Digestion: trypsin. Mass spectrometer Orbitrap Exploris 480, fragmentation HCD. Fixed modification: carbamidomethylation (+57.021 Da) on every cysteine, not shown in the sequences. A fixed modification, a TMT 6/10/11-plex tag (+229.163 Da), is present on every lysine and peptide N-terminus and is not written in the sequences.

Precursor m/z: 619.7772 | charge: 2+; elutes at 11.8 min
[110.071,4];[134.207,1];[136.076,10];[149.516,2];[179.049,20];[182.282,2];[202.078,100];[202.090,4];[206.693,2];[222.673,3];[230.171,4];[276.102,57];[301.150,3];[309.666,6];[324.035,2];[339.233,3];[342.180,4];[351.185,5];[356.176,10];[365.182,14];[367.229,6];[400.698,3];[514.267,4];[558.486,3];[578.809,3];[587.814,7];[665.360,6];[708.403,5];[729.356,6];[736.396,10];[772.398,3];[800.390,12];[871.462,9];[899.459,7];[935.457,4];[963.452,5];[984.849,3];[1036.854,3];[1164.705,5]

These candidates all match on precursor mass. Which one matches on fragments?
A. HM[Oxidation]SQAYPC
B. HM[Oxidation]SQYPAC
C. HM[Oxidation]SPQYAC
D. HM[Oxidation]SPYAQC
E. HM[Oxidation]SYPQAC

Option A.

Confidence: 99%
Matched peaks:
276.102,y2
179.049,y1
365.182,b4(2+)
800.390,b5
356.176,b4-18(2+)
136.076,imm(Y)
736.396,b5-64
899.459,b6-64
665.360,b4-64
367.229,b1
729.356,b4
963.452,b6
230.171,whole tag
110.071,imm(H)
514.267,b2
935.457,a6
772.398,a5
400.698,b5(2+)
339.233,a1